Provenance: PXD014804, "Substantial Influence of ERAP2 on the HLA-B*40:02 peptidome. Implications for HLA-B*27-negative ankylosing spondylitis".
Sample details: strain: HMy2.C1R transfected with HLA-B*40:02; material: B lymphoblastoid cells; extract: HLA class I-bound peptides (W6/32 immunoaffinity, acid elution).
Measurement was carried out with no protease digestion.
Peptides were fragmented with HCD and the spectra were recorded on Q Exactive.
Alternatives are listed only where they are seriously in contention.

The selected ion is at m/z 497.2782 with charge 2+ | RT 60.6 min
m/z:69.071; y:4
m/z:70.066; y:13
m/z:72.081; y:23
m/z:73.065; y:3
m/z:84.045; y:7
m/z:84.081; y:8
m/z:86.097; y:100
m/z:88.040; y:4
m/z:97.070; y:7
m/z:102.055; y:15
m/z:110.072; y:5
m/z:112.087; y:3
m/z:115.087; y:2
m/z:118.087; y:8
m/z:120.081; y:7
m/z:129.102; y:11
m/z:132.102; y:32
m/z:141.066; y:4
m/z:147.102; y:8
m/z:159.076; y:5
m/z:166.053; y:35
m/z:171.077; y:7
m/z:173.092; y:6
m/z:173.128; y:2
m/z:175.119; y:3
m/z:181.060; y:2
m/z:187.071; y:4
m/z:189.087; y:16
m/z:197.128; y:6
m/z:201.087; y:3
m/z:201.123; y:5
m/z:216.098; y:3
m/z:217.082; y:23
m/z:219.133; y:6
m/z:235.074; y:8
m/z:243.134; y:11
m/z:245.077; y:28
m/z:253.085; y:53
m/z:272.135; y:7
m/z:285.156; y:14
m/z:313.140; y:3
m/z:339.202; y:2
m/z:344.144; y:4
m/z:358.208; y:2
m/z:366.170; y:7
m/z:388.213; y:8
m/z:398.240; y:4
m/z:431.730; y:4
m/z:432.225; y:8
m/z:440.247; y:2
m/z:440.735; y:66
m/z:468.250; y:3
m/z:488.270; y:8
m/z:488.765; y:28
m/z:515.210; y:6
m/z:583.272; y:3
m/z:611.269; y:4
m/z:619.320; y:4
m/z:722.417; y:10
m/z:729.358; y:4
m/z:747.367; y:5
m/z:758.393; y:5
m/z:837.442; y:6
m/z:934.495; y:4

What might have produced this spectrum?
RDFSIRSL (fairly high)

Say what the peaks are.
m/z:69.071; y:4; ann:none
m/z:70.066; y:13; ann:none
m/z:72.081; y:23; ann:none
m/z:73.065; y:3; ann:none
m/z:84.045; y:7; ann:none
m/z:84.081; y:8; ann:none
m/z:86.097; y:100; ann:L/I immonium
m/z:88.040; y:4; ann:D immonium
m/z:97.070; y:7; ann:none
m/z:102.055; y:15; ann:none
m/z:110.072; y:5; ann:none
m/z:112.087; y:3; ann:R-NH3 immonium
m/z:115.087; y:2; ann:none
m/z:118.087; y:8; ann:none
m/z:120.081; y:7; ann:F immonium
m/z:129.102; y:11; ann:none
m/z:132.102; y:32; ann:y1+
m/z:141.066; y:4; ann:none
m/z:147.102; y:8; ann:none
m/z:159.076; y:5; ann:none
m/z:166.053; y:35; ann:none
m/z:171.077; y:7; ann:none
m/z:173.092; y:6; ann:none
m/z:173.128; y:2; ann:none
m/z:175.119; y:3; ann:none
m/z:181.060; y:2; ann:none
m/z:187.071; y:4; ann:none
m/z:189.087; y:16; ann:none
m/z:197.128; y:6; ann:none
m/z:201.087; y:3; ann:none
m/z:201.123; y:5; ann:y2-H2O+
m/z:216.098; y:3; ann:none
m/z:217.082; y:23; ann:none
m/z:219.133; y:6; ann:y2+
m/z:235.074; y:8; ann:none
m/z:243.134; y:11; ann:none
m/z:245.077; y:28; ann:none
m/z:253.085; y:53; ann:none
m/z:272.135; y:7; ann:b2+
m/z:285.156; y:14; ann:none
m/z:313.140; y:3; ann:none
m/z:339.202; y:2; ann:none
m/z:344.144; y:4; ann:none
m/z:358.208; y:2; ann:y3-NH3+
m/z:366.170; y:7; ann:none
m/z:388.213; y:8; ann:b6++
m/z:398.240; y:4; ann:none
m/z:431.730; y:4; ann:b7++
m/z:432.225; y:8; ann:none
m/z:440.247; y:2; ann:none
m/z:440.735; y:66; ann:none
m/z:468.250; y:3; ann:none
m/z:488.270; y:8; ann:p-H2O++
m/z:488.765; y:28; ann:p-NH3++
m/z:515.210; y:6; ann:none
m/z:583.272; y:3; ann:none
m/z:611.269; y:4; ann:none
m/z:619.320; y:4; ann:b5+
m/z:722.417; y:10; ann:y6+
m/z:729.358; y:4; ann:none
m/z:747.367; y:5; ann:none
m/z:758.393; y:5; ann:b6-NH3+
m/z:837.442; y:6; ann:y7+
m/z:934.495; y:4; ann:none